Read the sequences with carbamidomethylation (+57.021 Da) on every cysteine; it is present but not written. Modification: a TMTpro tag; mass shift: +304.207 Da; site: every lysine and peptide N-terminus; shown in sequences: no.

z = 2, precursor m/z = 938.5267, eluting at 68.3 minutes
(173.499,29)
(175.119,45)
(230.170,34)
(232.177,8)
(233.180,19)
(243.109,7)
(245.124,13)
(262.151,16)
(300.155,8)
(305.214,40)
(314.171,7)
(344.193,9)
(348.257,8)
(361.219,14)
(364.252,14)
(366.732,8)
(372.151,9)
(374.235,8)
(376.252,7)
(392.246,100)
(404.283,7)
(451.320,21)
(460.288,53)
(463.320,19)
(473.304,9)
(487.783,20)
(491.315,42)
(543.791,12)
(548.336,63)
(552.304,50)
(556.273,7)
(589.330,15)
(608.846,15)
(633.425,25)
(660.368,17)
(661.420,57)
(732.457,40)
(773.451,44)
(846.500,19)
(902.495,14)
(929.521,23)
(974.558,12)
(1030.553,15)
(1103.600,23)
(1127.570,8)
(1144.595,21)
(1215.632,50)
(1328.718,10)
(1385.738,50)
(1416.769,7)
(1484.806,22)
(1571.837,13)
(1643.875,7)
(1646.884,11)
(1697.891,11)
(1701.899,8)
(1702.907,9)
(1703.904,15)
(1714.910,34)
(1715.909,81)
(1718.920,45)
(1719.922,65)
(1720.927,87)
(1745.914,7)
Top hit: SVGIANQELAEVVSR [possible]; SVGLANQELAEVVSR [possible]
Marked peaks under the best match:
(173.499,29) [?]
(175.119,45) [y1]
(230.170,34) [?]
(232.177,8) [?]
(233.180,19) [?]
(243.109,7) [internal NQ]
(245.124,13) [y2-NH3]
(262.151,16) [y2]
(300.155,8) [internal AEV]
(305.214,40) [intact tag]
(314.171,7) [internal ELA]
(344.193,9) [y3-NH3]
(348.257,8) [?]
(361.219,14) [y3]
(364.252,14) [a1]
(366.732,8) [?]
(372.151,9) [internal NQE]
(374.235,8) [?]
(376.252,7) [?]
(392.246,100) [b1]
(404.283,7) [?]
(451.320,21) [?]
(460.288,53) [y4]
(463.320,19) [a2]
(473.304,9) [b2-H2O]
(487.783,20) [?]
(491.315,42) [b2]
(543.791,12) [?]
(548.336,63) [b3]
(552.304,50) [?]
(556.273,7) [?]
(589.330,15) [y5]
(608.846,15) [?]
(633.425,25) [a4]
(660.368,17) [y6]
(661.420,57) [b4]
(732.457,40) [b5]
(773.451,44) [y7]
(846.500,19) [b6]
(902.495,14) [y8]
(929.521,23) [precursor-H2O++]
(974.558,12) [b7]
(1030.553,15) [y9]
(1103.600,23) [b8]
(1127.570,8) [y10-NH3]
(1144.595,21) [y10]
(1215.632,50) [y11]
(1328.718,10) [y12]
(1385.738,50) [y13]
(1416.769,7) [b11]
(1484.806,22) [y14]
(1571.837,13) [?]
(1643.875,7) [?]
(1646.884,11) [?]
(1697.891,11) [?]
(1701.899,8) [?]
(1702.907,9) [?]
(1703.904,15) [?]
(1714.910,34) [?]
(1715.909,81) [?]
(1718.920,45) [?]
(1719.922,65) [?]
(1720.927,87) [?]
(1745.914,7) [?]

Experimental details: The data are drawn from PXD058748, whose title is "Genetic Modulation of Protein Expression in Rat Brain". Sample: Rattus norvegicus. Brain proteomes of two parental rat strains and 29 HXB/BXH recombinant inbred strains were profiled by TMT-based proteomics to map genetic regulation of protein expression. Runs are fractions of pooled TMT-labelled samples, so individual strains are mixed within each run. Sample details: material: whole brain. The enzyme used for digestion was trypsin. MS2 spectra: HCD, acquired on Orbitrap Fusion.